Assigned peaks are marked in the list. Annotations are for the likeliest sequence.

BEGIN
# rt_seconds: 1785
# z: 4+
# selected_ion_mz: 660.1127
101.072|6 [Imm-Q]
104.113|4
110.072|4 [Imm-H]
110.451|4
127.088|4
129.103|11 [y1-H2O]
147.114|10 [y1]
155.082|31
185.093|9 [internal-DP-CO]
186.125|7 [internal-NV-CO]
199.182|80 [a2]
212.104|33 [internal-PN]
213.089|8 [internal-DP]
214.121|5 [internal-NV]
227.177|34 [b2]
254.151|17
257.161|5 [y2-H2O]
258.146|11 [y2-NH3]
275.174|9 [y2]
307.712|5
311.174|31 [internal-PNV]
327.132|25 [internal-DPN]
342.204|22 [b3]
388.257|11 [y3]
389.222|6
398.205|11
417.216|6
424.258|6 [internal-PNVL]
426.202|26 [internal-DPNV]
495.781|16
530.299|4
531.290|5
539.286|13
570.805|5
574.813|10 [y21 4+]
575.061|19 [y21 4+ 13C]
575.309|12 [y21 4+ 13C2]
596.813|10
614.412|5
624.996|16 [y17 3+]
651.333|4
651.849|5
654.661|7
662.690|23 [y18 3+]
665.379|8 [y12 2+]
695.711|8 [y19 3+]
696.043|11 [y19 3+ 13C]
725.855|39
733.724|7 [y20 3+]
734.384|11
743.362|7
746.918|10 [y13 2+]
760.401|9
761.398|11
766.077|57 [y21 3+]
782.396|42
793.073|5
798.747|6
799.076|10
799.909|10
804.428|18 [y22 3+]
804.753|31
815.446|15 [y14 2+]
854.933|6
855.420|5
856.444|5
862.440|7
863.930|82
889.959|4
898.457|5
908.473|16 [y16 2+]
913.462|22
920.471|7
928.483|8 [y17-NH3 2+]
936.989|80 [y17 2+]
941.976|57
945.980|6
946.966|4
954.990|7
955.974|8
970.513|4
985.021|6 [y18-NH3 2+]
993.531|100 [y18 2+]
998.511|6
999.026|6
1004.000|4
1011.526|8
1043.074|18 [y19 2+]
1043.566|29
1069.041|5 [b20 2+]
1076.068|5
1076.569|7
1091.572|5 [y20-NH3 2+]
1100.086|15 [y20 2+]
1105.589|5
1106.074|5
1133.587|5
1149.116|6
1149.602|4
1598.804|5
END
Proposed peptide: ILDPNVLGGEHYGTAREVQSILQK
Est. probability: 99%
Modified residues: none; Elemental formula: C116H189N33O37; Monoisotopic mass: 2636.3922 Da; Error: +11.2 ppm; Matched intensity: 55%; Bonds covered: 14 of 23; Neutral mass: 2636.422 Da
Likely co-fragmented peptide: PGVYLEESDNFDVALRR [z=3] - 155.08 -> b2, 254.15 -> b3, 417.22 -> b4, 530.30 -> b5, 614.41 -> y5, 1105.59 -> y9

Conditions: The sample: material: cells; genotype: wild type; treatment: electron donor: ethanol; dose: 20 mM; medium: sulfate basal medium with cobalt and vitamin B12; time: mid-exponential phase. Enzymatic digestion was performed using trypsin. Spectra from Orbitrap Exploris 480, fragmentation method HCD.